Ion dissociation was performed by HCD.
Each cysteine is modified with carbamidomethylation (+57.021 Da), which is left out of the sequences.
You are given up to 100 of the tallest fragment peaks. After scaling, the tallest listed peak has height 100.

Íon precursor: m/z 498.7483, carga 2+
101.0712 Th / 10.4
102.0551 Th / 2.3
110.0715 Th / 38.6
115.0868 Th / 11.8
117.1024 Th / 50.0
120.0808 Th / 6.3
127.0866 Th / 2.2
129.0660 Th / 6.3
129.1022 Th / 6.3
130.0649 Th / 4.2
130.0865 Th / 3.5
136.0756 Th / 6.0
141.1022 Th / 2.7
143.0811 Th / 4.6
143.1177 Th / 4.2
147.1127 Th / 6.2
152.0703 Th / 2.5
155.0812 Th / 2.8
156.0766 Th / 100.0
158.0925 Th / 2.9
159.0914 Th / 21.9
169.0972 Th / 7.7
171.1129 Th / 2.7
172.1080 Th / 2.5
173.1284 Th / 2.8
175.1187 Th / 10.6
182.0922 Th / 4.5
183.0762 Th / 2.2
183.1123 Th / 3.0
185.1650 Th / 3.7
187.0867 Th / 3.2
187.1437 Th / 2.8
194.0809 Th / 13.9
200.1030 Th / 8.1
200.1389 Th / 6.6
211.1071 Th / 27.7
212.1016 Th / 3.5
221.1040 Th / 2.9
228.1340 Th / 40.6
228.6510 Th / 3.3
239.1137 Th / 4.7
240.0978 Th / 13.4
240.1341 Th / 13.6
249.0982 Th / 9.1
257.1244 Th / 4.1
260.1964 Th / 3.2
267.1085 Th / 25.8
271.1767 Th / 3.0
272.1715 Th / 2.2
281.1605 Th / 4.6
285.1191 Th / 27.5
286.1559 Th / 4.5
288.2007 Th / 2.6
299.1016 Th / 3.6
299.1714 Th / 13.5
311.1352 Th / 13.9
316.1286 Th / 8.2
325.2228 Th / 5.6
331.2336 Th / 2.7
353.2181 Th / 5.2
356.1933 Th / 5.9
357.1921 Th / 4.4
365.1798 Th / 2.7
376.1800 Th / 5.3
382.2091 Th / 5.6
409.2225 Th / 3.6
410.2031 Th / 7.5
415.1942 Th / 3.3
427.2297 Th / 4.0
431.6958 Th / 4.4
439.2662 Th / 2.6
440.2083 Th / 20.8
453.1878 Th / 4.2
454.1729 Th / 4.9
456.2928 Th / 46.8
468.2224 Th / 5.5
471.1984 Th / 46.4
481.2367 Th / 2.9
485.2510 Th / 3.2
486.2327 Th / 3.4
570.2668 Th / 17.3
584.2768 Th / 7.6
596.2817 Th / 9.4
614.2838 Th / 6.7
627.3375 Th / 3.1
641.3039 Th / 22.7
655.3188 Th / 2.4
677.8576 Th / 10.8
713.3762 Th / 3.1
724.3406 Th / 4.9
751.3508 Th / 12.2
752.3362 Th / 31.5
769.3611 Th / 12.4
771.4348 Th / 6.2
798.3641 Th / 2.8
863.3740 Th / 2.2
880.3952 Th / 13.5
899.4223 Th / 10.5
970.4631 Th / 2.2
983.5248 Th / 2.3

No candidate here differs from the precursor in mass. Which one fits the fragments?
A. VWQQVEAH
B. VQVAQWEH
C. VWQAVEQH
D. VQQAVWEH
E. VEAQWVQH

D, VQQAVWEH. Matched b and y ions: 2 for A, 5 for B, 3 for C, 9 for D and 2 for E.

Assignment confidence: high, 99%
Matched peaks:
156.0766	y1 +H
285.1191	y2 +E
471.1984	y3 +W
570.2668	y4 +V
641.3039	y5 +A
769.3611	y6 +Q
228.1340	b2 +VQ
356.1933	b3 +Q
427.2297	b4 +A
267.1085	y2-H2O
453.1878	y3-H2O
751.3508	y6-H2O
752.3362	y6-NH3
376.1800	y6-H2O++
880.3952	y7-NH3
440.2083	y7-H2O++
211.1071	b2-NH3
409.2225	b4-H2O
410.2031	b4-NH3
200.1389	a2
143.1177	internal AV-CO
171.1129	internal AV
172.1080	internal QA-CO
200.1030	internal QA
257.1244	internal QQ
286.1559	internal VW
299.1714	internal QAV
316.1286	internal WE
357.1921	internal AVW
415.1942	internal VWE
485.2510	internal QAVW
486.2327	internal AVWE
101.0712	imm Q
102.0551	imm E
110.0715	imm H
159.0914	imm W